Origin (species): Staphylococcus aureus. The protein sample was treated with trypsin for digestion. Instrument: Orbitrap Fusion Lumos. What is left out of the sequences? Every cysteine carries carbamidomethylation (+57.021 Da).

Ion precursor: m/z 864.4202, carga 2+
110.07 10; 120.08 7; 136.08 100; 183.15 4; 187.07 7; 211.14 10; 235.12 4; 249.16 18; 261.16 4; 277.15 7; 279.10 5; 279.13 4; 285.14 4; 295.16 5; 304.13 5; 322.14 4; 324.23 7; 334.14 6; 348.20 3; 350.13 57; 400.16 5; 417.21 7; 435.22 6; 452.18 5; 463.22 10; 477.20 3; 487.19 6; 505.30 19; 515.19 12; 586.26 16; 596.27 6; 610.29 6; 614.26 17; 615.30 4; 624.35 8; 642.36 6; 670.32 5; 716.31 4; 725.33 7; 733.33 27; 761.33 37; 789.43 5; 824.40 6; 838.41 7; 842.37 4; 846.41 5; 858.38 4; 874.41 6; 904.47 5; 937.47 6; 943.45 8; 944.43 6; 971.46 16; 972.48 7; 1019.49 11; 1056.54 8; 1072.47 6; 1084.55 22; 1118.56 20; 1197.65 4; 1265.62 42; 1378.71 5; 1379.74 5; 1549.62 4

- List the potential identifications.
  ADYIFVDDFHPLIY
Reliability: confident, 99%

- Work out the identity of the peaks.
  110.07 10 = immonium H; 120.08 7 = immonium F; 136.08 100 = immonium Y; 183.15 4 = internal PL-CO; 187.07 7 = b2; 211.14 10 = internal PL; 235.12 4 = internal HP; 249.16 18 = n/a; 261.16 4 = internal IF; 277.15 7 = y2-H2O; 279.10 5 = internal DY; 279.13 4 = n/a; 285.14 4 = internal FH; 295.16 5 = y2; 304.13 5 = n/a; 322.14 4 = a3; 324.23 7 = internal PLI; 334.14 6 = n/a; 348.20 3 = internal HPL; 350.13 57 = b3; 400.16 5 = internal DFH; 417.21 7 = n/a; 435.22 6 = a4; 452.18 5 = n/a; 463.22 10 = b4; 477.20 3 = n/a; 487.19 6 = n/a; 505.30 19 = y4; 515.19 12 = internal DDFH; 586.26 16 = n/a; 596.27 6 = n/a; 610.29 6 = b5; 614.26 17 = n/a; 615.30 4 = n/a; 624.35 8 = n/a; 642.36 6 = y5; 670.32 5 = n/a; 716.31 4 = n/a; 725.33 7 = n/a; 733.33 27 = n/a; 761.33 37 = n/a; 789.43 5 = y6; 824.40 6 = b7; 838.41 7 = n/a; 842.37 4 = n/a; 846.41 5 = n/a; 858.38 4 = n/a; 874.41 6 = n/a; 904.47 5 = y7; 937.47 6 = n/a; 943.45 8 = n/a; 944.43 6 = n/a; 971.46 16 = n/a; 972.48 7 = n/a; 1019.49 11 = y8; 1056.54 8 = n/a; 1072.47 6 = n/a; 1084.55 22 = n/a; 1118.56 20 = y9; 1197.65 4 = n/a; 1265.62 42 = y10; 1378.71 5 = y11; 1379.74 5 = n/a; 1549.62 4 = n/a

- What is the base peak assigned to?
  Assignment for m/z 136.08: immonium Y, i.e. the immonium ion of tyrosine.

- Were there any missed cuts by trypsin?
  No.